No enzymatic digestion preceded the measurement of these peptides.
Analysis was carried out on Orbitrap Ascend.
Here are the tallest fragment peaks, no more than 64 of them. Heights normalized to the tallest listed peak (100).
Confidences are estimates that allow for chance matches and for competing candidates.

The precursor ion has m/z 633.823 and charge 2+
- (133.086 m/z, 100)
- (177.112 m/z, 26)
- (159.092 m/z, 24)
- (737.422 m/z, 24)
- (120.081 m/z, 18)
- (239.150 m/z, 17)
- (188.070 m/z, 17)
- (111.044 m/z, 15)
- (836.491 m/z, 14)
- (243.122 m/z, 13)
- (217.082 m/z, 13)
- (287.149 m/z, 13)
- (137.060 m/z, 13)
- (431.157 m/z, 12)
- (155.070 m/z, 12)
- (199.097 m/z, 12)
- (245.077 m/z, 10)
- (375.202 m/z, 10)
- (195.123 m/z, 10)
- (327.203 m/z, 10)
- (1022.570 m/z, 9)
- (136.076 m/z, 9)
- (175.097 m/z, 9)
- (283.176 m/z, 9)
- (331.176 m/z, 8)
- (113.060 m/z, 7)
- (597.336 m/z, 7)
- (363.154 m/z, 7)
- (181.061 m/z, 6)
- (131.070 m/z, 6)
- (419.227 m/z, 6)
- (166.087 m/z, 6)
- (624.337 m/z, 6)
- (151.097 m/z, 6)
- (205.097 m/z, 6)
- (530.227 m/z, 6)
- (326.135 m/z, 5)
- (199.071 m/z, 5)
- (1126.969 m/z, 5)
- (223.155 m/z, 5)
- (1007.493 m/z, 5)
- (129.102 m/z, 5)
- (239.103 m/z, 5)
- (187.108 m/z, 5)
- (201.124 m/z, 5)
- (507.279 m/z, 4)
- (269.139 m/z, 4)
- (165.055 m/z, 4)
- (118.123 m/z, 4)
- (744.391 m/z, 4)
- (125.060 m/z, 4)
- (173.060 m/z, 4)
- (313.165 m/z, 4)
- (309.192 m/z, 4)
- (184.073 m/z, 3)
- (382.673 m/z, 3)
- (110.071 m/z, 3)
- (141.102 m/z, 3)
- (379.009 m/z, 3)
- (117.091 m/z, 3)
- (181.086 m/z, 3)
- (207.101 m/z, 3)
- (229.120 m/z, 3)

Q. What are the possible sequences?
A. DEWVLKGISGY
Est. probability: 0.99

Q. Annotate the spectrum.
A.
m/z 159.092: imm(W)
m/z 737.422: y7
m/z 836.491: y8
m/z 217.082: a2
m/z 431.157: b3
m/z 245.077: b2
m/z 1022.570: y9
m/z 136.076: imm(Y)
m/z 624.337: y6
m/z 530.227: b4
m/z 326.135: y3
m/z 239.103: y2

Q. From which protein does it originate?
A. Transcription initiation factor TFIID subunit 2 (TAF2, Q6P1X5), residues 366 to 376.

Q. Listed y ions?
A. y2, y3, y6, y7, y8 and y9.

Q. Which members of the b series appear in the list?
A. b2, b3 and b4.